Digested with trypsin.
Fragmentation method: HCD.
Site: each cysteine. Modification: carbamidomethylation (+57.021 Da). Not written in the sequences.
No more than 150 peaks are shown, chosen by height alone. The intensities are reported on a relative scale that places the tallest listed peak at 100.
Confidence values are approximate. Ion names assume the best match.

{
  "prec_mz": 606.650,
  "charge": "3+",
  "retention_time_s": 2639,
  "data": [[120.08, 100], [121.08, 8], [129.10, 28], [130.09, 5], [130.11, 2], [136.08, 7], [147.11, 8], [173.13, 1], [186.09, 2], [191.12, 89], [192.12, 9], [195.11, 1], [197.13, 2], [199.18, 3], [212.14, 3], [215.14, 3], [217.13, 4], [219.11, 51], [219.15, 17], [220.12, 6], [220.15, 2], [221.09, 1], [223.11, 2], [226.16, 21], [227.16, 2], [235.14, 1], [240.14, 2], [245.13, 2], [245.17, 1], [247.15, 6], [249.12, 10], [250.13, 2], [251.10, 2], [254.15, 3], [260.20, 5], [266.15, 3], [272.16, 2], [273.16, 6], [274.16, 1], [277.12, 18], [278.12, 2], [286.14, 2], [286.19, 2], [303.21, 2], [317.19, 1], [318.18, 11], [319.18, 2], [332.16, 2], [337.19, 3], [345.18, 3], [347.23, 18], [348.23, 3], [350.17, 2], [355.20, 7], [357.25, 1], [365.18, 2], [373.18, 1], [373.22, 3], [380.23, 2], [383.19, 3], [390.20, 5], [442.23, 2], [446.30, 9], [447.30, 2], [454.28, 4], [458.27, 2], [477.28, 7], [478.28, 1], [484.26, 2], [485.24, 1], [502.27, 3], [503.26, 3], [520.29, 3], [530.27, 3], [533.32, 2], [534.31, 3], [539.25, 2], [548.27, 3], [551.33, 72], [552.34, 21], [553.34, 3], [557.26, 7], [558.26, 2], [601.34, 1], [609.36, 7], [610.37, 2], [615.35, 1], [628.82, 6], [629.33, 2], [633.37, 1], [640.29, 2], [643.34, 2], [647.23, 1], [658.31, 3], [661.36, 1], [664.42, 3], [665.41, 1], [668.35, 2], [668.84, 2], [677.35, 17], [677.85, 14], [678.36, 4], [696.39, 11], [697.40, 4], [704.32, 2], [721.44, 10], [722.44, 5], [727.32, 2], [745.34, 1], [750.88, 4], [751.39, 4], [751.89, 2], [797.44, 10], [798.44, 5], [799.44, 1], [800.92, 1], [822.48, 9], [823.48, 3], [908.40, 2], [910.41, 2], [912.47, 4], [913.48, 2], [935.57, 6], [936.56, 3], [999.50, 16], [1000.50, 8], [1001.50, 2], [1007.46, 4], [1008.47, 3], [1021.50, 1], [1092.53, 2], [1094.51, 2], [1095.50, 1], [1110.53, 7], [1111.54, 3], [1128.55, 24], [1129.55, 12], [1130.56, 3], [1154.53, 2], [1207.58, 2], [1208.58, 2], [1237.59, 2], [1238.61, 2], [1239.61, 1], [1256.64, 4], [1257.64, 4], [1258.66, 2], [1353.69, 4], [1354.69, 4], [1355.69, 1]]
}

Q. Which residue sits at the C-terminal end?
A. Lysine, written K.

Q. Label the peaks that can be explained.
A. imm(F) at 120.08; imm(F) iso1 at 121.08; y(1)-H2O at 129.10; y(1)-NH3 at 130.09; y(1)-H2O iso1 at 130.11; imm(Y) at 136.08; y(1) at 147.11; a(2) at 191.12; a(2) iso1 at 192.12; y(4)-NH3^2 at 215.14; internal FP-CO at 217.13; b(2) at 219.11; internal FV-CO at 219.15; b(2) iso1 at 220.12; internal FV-CO iso1 at 220.15; internal SY-CO at 223.11; internal PK at 226.16; internal PK iso1 at 227.16; internal FP at 245.13; internal FV at 247.15; internal SY at 251.10; y(2) at 260.20; b(3) at 318.18; b(3) iso1 at 319.18; internal SYV-H2O at 332.16; b(6)-NH3^2 at 337.19; internal KES at 345.18; y(3) at 347.23; y(3) iso1 at 348.23; internal SYV at 350.17; internal PKE at 355.20; internal FPK at 373.22; internal PKES at 442.23; y(4) at 446.30; y(4) iso1 at 447.30; internal FPKE at 502.27; internal PKESD at 557.26; internal PKESD iso1 at 558.26; y(5) at 609.36; y(5) iso1 at 610.37; y(11)^2 at 628.82; y(11)^2 iso1 at 629.33; internal PKESDT at 658.31; y(12)-H2O^2 at 668.35; y(12)-NH3^2 at 668.84; y(12)^2 at 677.35; y(12)^2 iso1 at 677.85; y(12)^2 iso2 at 678.36; y(6) at 696.39; y(6) iso1 at 697.40; y(13)^2 at 750.88; y(13)^2 iso1 at 751.39; y(13)^2 iso2 at 751.89; y(7) at 797.44; y(7) iso1 at 798.44; y(7) iso2 at 799.44; y(8) at 912.47; y(8) iso1 at 913.48; y(9) at 999.50; y(9) iso1 at 1000.50; y(9) iso2 at 1001.50; b(9) at 1021.50; y(10)-H2O at 1110.53; y(10)-H2O iso1 at 1111.54; y(10) at 1128.55; y(10) iso1 at 1129.55; y(11) at 1256.64; y(11) iso1 at 1257.64; y(11) iso2 at 1258.66; y(12) at 1353.69; y(12) iso1 at 1354.69; y(12) iso2 at 1355.69

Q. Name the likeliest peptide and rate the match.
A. AFVFPKESDTSYVSLK
Probability correct: 0.99
Competing matches: nothing close

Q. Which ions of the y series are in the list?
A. y1, y2, y3, y4, y5, y6, y7, y8, y9, y10, y11, y12 and y13.

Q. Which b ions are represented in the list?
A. b2, b3 and b9.

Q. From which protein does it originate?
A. C-reactive protein (CRP, P02741), residues 26 to 41.